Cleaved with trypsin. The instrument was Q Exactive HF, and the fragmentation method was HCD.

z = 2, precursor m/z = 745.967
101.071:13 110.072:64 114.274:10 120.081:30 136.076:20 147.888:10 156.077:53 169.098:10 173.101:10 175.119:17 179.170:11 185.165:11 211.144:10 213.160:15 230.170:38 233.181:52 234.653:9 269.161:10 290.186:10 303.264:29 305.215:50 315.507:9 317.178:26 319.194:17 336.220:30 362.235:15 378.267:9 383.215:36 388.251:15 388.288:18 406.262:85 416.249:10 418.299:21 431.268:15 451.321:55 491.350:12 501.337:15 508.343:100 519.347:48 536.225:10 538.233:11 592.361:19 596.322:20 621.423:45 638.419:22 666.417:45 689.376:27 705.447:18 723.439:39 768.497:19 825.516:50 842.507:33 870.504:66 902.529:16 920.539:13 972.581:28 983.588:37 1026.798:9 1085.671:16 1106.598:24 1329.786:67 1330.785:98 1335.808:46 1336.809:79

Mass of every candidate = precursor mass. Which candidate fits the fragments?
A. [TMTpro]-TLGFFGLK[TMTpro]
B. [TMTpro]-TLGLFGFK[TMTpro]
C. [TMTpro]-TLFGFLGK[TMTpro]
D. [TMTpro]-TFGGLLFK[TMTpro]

C; [TMTpro]-TLFGFLGK[TMTpro].

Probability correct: 0.99
Interpreted peaks: imm. F 120.081, cleaved tag 305.215, a1 378.267, b1 406.262, y1 451.321, a2 491.350, b2-H2O 501.337, y2 508.343, b2 519.347, y3 621.423, a3 638.419, b3 666.417, b4 723.439, y4 768.497, y5 825.516, a5 842.507, b5 870.504, y6 972.581, b6 983.588, y7 1085.671